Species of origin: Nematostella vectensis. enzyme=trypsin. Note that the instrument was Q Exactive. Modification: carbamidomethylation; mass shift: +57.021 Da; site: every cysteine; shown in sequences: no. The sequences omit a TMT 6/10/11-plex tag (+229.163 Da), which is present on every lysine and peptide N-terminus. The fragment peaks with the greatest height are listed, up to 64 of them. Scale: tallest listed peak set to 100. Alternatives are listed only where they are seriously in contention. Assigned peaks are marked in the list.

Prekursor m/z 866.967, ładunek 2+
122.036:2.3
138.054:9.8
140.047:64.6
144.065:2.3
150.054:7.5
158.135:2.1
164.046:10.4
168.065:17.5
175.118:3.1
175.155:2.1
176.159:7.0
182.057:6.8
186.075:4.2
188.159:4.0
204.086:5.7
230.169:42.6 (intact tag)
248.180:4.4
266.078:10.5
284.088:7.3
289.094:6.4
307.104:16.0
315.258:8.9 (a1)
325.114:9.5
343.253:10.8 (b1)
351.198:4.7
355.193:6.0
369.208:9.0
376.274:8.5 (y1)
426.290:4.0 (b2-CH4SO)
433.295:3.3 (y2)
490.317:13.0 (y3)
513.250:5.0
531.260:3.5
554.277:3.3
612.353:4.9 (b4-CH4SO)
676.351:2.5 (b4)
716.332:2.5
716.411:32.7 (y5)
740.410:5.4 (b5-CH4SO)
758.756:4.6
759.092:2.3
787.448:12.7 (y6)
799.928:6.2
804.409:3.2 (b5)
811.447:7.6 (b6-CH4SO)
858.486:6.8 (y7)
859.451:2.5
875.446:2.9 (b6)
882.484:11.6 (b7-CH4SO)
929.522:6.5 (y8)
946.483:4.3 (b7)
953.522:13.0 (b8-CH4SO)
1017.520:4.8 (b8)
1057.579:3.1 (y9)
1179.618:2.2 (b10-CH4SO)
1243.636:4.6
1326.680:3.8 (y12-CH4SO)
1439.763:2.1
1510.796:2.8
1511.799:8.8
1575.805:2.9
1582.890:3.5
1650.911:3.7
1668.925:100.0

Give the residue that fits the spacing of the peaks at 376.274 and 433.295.
Observed difference: 57.021. Matching residue: glycine (G). Residue mass: 57.021.

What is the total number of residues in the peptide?
Residues: 13.

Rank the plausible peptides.
LM(+15.99)GEQAAAPEGGK
P(correct): 0.99
Could also be: none

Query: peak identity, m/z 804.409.
m/z: 804.409 | Ion: b5 | Description: the first 5 residues (LMGEQ), charge 1+

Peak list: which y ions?
y1, y2, y3, y5, y6, y7, y8 and y9.

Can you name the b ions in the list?
b1, b4, b5, b6, b7 and b8.

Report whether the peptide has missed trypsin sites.
The peptide contains none.